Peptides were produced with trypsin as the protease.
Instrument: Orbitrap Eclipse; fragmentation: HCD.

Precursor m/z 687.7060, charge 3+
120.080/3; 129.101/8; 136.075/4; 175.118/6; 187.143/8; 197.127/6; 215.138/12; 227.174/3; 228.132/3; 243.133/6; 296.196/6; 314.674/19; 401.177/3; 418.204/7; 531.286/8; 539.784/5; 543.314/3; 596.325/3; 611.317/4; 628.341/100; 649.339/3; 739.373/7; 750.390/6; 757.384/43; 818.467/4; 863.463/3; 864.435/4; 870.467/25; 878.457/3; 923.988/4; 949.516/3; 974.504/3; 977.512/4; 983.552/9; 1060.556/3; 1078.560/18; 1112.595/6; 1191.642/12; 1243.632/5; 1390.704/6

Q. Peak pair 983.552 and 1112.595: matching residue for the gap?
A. The two peaks differ by 129.043; this matches glutamate (E), residue mass 129.043.

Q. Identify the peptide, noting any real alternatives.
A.
1. LTVQTKFMELLEPLNER (near certain, 99%)

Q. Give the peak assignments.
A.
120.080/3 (imm F); 129.101/8 (unassigned); 136.075/4 (unassigned); 175.118/6 (y1); 187.143/8 (a2); 197.127/6 (b2-H2O); 215.138/12 (b2); 227.174/3 (int(LL)); 228.132/3 (int(VQ)); 243.133/6 (int(EL)); 296.196/6 (b3-H2O); 314.674/19 (y5^2); 401.177/3 (y3-NH3); 418.204/7 (y3); 531.286/8 (y4); 539.784/5 (b9^2); 543.314/3 (b5); 596.325/3 (b10^2); 611.317/4 (y5-NH3); 628.341/100 (y5); 649.339/3 (unassigned); 739.373/7 (y6-H2O); 750.390/6 (unassigned); 757.384/43 (y6); 818.467/4 (unassigned); 863.463/3 (unassigned); 864.435/4 (unassigned); 870.467/25 (y7); 878.457/3 (unassigned); 923.988/4 (y15^2); 949.516/3 (b8); 974.504/3 (y16^2); 977.512/4 (unassigned); 983.552/9 (y8); 1060.556/3 (b9-H2O); 1078.560/18 (b9); 1112.595/6 (y9); 1191.642/12 (b10); 1243.632/5 (y10); 1390.704/6 (y11)

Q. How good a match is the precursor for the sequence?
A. theoretical_mz=687.7065; error=-0.7 ppm.

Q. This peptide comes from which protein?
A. Spectrin beta chain, non-erythrocytic 1 (SPTBN1, Q01082), residues 1461 to 1477.